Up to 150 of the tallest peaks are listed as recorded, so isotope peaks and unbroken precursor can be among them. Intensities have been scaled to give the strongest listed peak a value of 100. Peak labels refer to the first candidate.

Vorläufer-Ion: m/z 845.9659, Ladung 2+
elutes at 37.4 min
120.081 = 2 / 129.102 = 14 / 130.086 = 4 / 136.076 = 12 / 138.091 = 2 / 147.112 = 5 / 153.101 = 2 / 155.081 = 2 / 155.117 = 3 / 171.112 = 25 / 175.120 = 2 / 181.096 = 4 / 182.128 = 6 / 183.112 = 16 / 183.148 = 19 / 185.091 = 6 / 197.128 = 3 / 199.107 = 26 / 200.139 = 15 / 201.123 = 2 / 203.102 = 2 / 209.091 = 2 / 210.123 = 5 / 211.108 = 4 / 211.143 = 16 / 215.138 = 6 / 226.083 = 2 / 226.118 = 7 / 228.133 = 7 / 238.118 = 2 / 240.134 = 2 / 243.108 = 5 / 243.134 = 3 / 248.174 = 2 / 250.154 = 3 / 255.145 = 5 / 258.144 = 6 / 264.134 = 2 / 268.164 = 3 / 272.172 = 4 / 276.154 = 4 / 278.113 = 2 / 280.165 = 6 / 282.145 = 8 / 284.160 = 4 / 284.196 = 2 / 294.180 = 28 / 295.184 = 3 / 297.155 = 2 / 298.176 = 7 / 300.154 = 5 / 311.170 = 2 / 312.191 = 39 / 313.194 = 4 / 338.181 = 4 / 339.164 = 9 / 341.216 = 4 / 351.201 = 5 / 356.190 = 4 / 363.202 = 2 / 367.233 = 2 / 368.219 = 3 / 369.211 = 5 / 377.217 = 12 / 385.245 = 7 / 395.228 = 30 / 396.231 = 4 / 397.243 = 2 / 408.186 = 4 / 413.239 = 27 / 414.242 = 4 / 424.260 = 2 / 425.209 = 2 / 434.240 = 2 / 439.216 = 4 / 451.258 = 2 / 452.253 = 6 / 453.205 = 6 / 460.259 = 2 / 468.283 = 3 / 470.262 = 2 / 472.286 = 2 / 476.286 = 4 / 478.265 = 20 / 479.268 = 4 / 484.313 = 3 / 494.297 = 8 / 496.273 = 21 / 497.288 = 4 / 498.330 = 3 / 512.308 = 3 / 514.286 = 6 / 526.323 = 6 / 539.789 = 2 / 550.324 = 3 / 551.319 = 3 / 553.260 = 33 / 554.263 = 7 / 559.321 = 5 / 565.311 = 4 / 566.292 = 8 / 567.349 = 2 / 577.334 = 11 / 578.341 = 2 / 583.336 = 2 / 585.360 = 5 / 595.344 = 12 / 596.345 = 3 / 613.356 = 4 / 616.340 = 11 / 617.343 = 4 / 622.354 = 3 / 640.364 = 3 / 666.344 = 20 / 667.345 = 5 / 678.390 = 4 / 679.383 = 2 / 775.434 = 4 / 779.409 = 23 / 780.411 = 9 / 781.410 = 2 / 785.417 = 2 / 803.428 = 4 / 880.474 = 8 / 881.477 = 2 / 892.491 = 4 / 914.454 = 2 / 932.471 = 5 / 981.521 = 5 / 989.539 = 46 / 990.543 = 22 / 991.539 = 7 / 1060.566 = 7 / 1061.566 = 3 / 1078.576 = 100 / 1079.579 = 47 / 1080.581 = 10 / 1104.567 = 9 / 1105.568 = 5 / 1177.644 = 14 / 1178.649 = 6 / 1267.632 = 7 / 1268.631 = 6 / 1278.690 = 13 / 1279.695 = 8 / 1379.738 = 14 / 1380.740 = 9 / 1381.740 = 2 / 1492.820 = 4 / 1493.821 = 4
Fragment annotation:
- 147.11: y1
- 276.15: y2
- 439.22: y3
- 553.26: y5
- 666.34: y6
- 880.47: y8
- 981.52: y9
- 1078.58: y10
- 539.79: y10(2+)
- 1177.64: y11
- 1278.69: y12
- 1379.74: y13
- 1492.82: y14
- 199.11: b2
- 312.19: b3
- 413.24: b4
- 514.29: b5
- 613.36: b6
- 129.10: y1-H2O
- 130.09: y1-NH3
- 258.14: y2-H2O
- 1060.57: y10-H2O
- 181.10: b2-H2O
- 294.18: b3-H2O
- 395.23: b4-H2O
- 496.27: b5-H2O
- 595.34: b6-H2O
- 171.11: a2
- 284.20: a3
- 385.25: a4
- 585.36: a6
- 183.11: TV-H2O internal
- 183.15: PL-CO internal
- 185.09: TT-H2O internal
- 197.13: VP internal
- 201.12: TV internal
- 203.10: TT internal
- 211.14: PL internal
- 215.14: LT internal
- 278.11: GGY internal
- 280.17: TVP-H2O internal
- 282.15: PTT-H2O internal
- 298.18: TVP internal
- 300.15: PTT internal
- 341.22: LLGG internal
- 512.31: PLTTV internal
- 526.32: PTTLL internal
- 136.08: imm. Y
- 295.18: b3-H2O+i
- 313.19: b3+i
- 396.23: b4-H2O+i
- 414.24: b4+i
- 554.26: y5+i
- 596.35: b6-H2O+i
- 667.35: y6+i
- 881.48: y8+i
- 1061.57: y10-H2O+i
- 1079.58: y10+i
- 1080.58: y10+2i
- 1178.65: y11+i
- 1279.70: y12+i
- 1380.74: y13+i
- 1381.74: y13+2i
- 1493.82: y14+i
Candidate peptides:
1) TPLTTVPTTLLGGYEK 99%
Mods: none
Mass error: -1.0 ppm
Matched intensity: 62%
Protein's organism: Saccharomyces cerevisiae
Probably co-isolated: QVQNLLEEANKYDPIYGSSLPR, 3+, precursor 845.43. Ions: y1 175.12, b2 228.13, y2 272.17, b3 356.19, y4 472.29, y5 559.32, y6 616.34, y8 892.49, y9 989.54, y10 1104.57, y11 1267.63

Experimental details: The sample derives from Saccharomyces cerevisiae. Experimental condition: material: purified Dot1p protein (gel band). Proteins were proteolysed with trypsin. Measured on Q Exactive HF.